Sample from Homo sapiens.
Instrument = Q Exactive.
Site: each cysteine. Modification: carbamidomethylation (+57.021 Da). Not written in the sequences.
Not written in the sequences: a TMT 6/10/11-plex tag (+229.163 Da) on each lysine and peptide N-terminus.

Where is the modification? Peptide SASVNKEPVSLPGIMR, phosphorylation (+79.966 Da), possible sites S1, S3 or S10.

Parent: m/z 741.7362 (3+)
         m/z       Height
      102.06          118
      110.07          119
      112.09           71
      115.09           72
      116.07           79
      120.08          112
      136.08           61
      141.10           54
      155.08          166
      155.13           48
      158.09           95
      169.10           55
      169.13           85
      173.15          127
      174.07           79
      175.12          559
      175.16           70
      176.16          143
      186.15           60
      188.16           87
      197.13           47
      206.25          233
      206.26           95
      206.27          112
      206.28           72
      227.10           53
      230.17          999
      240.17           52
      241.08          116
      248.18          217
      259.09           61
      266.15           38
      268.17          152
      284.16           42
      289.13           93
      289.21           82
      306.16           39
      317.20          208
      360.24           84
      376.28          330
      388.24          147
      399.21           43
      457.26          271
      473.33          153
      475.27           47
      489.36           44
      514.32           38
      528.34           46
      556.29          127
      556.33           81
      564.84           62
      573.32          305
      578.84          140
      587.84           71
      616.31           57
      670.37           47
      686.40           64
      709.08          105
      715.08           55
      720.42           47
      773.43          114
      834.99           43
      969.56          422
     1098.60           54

The location is S3: SAS[Phospho]VNKEPVSLPGIMR. The signal assigned to b1 at 317.20 and b2 at 388.24 is compatible with S3 and not with S1. When tested against y7 at 773.43, y9 at 969.56 and y10 at 1098.60, the placement at S3 holds and the placement at S10 does not.

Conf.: 99%
Fragment assignments: 175.12 [y1], 306.16 [y2], 573.32 [y5], 686.40 [y6], 773.43 [y7], 969.56 [y9], 1098.60 [y10], 834.99 [y13++], 317.20 [b1], 388.24 [b2], 158.09 [y1-NH3], 289.13 [y2-NH3], 556.29 [y5-NH3], 457.26 [b3-H3PO4], 556.33 [b4-H3PO4], 670.37 [b5-H3PO4], 514.32 [b6-H3PO4++], 578.84 [b7-H3PO4++], 720.42 [b10-H3PO4++], 289.21 [a1], 360.24 [a2], 709.08 [precursor-H3PO4+++], 266.15 [PVS-H2O internal], 268.17 [LPG internal], 284.16 [PVS internal], 399.21 [PGIM internal], 102.06 [imm(E)], 112.09 [imm(R-NH3)], 230.17 [tag ion]